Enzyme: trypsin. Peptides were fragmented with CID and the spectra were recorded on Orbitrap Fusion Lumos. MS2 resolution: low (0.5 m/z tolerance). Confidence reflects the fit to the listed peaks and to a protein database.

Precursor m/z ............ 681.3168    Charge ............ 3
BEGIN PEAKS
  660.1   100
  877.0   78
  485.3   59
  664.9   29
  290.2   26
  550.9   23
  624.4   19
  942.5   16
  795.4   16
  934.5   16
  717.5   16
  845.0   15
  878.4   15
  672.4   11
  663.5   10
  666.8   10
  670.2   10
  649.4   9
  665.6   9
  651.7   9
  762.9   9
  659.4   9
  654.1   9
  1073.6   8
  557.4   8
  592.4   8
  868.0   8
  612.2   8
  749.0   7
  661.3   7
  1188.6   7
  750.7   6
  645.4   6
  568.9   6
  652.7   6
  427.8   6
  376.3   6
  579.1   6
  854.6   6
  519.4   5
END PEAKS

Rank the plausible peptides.
  [TMT6plex]-TLLC[Carbamidomethyl]HDMM[Oxidation]GGYLDDR: 0.98

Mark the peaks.
877.0 b13 2+, 485.3 b6 2+, 290.2 y2, 550.9 b7 2+, 624.4 b8 2+, 942.5 y8, 795.4 y7, 934.5 b14 2+, 717.5 b4, 672.4 b10-H2O 2+, 663.5 y11 2+, 762.9 b11 2+, 1073.6 y9, 557.4 b3, 868.0 b13-H2O 2+, 1188.6 y10, 427.8 b5 2+, 854.6 b5

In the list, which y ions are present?
y2, y7, y8, y9, y10 and y11.

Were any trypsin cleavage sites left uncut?
None.

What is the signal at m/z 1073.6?
The peak at m/z 1073.6 is assigned to y9, which represents the last 9 residues (MMGGYLDDR), charge 1+.

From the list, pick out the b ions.
b3, b4, b5, b6, b7, b8, b11, b13 and b14.